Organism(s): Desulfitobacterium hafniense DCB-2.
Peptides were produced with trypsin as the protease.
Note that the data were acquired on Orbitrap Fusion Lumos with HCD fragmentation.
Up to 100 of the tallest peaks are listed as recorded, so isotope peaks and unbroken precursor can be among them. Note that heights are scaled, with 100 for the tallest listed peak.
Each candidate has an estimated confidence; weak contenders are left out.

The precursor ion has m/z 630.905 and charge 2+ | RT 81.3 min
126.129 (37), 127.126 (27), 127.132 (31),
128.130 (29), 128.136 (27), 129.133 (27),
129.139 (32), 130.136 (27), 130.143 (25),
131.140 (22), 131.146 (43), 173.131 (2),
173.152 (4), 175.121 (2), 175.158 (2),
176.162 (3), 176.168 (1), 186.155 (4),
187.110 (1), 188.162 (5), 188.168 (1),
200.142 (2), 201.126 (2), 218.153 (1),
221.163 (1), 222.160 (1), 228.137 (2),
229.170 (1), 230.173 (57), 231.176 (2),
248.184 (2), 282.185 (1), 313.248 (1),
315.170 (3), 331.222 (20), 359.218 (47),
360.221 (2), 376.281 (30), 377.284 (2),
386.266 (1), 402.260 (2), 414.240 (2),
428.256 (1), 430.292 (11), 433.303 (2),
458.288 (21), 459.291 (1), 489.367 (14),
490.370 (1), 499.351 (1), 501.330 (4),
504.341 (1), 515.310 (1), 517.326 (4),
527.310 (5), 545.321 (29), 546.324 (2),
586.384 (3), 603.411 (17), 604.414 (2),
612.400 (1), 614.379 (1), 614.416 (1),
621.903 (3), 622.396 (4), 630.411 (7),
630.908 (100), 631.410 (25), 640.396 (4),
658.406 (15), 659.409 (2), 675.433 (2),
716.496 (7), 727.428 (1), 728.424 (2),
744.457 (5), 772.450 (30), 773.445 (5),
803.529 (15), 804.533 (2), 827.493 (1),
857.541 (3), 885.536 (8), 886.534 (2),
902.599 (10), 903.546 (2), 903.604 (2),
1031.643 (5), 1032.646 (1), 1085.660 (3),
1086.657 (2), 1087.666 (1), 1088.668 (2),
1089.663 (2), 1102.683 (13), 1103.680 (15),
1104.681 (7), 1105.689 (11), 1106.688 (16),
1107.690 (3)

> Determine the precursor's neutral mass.
1259.795 Da [(m/z − 1.00728) × 2].

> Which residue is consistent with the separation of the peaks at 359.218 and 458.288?
The match is valine (V): gap 99.070, residue mass 99.068.

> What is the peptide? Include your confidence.
(+229.16)-EVSLNIK(+229.16) [99%]

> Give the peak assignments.
* 630.908 = p^2+
* 230.173 = cleaved tag
* 359.218 = b1
* 131.146 = reporter ion
* 126.129 = reporter ion
* 129.139 = reporter ion
* 127.132 = reporter ion
* 376.281 = y1
* 772.450 = b5
* 128.130 = reporter ion
* 545.321 = b3
* 129.133 = reporter ion
* 127.126 = reporter ion
* 128.136 = reporter ion
* 130.136 = reporter ion
* 130.143 = reporter ion
* 631.410 = p^2+ isotope
* 131.140 = reporter ion
* 458.288 = b2
* 331.222 = a1
* 603.411 = y3
* 803.529 = y5
* 658.406 = b4
* 489.367 = y2
* 430.292 = a2
* 902.599 = y6
* 885.536 = b6
* 716.496 = y4
* 630.411 = a4
* 744.457 = a5
* 527.310 = b3-H2O
* 640.396 = b4-H2O
* 517.326 = a3
* 622.396 = p-NH3^2+
* 315.170 = internal-SLN
* 857.541 = a6
* 621.903 = p-H2O^2+
* 586.384 = y3-NH3
* 546.324 = b3 isotope
* 804.533 = y5 isotope
* 360.221 = b1 isotope
* 201.126 = internal-SL
* 228.137 = internal-LN
* 377.284 = y1 isotope
* 659.409 = b4 isotope
* 886.534 = b6 isotope
* 173.131 = internal-SL-CO
* 604.414 = y3 isotope
* 414.240 = internal-VSLN
* 903.604 = y6 isotope
* 231.176 = cleaved tag isotope
* 200.142 = internal-LN-CO
* 459.291 = b2 isotope
* 428.256 = internal-SLNI
* 490.370 = y2 isotope
* 187.110 = internal-VS

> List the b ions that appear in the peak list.
b1, b2, b3, b4, b5 and b6.